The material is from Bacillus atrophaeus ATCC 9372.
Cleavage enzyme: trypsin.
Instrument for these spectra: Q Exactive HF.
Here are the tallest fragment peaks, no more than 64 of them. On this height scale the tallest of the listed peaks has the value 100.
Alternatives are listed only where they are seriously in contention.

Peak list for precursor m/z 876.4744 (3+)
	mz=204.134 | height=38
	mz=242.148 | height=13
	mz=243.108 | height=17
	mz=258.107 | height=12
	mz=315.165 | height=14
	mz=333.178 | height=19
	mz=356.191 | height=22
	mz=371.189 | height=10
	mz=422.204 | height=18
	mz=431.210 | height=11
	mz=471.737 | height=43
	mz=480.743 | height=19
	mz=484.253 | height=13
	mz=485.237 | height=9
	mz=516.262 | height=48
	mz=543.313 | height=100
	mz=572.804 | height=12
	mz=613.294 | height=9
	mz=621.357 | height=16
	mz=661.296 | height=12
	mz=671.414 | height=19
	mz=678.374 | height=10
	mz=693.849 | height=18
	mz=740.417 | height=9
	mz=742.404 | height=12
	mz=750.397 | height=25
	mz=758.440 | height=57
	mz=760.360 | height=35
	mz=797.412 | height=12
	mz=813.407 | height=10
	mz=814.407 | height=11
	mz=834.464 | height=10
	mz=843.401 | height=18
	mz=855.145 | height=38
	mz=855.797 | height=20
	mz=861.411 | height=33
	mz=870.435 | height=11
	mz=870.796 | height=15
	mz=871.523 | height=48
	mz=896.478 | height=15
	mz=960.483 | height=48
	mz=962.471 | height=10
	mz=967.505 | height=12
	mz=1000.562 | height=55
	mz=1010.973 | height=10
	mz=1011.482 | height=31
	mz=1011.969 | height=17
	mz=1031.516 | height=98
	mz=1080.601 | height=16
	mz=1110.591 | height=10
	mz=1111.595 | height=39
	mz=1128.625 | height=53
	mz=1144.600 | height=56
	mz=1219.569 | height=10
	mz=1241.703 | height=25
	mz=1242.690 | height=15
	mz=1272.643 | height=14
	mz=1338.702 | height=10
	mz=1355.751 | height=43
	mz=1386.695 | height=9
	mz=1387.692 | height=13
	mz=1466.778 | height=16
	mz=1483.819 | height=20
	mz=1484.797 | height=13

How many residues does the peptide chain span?
24 residues long.

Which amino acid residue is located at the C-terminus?
It is lysine (K).

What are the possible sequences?
KGM(ox)EQAVTVAIQNLQEISKPIEGK, probability 99%

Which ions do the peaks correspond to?
204.134: y2
242.148: internal IQ
243.108: internal QN
258.107: internal EQ
315.165: y3-H2O
333.178: y3
356.191: internal IQN
371.189: internal LQE
422.204: b8-H2O++
431.210: b8++
471.737: b9-H2O++
480.743: b9++
484.253: internal QNLQ
485.237: internal NLQE
516.262: b10++
543.313: y5
572.804: b11++
621.357: y11++
661.296: b6
671.414: y6
678.374: y12++
693.849: b13++
742.404: y13++
750.397: b14++
758.440: y7
760.360: b7
797.412: b8-CH4SO
834.464: y15++
843.401: b8-H2O
855.145: p-CH4SO+++
861.411: b8
870.435: b16-NH3++
870.796: p-NH3+++
871.523: y8
896.478: b9-CH4SO
960.483: b9
1000.562: y9
1031.516: b10
1080.601: b11-CH4SO
1111.595: y10-NH3
1128.625: y10
1144.600: b11
1241.703: y11
1355.751: y12
1386.695: b13
1387.692: b13 isotope
1466.778: y13-NH3
1483.819: y13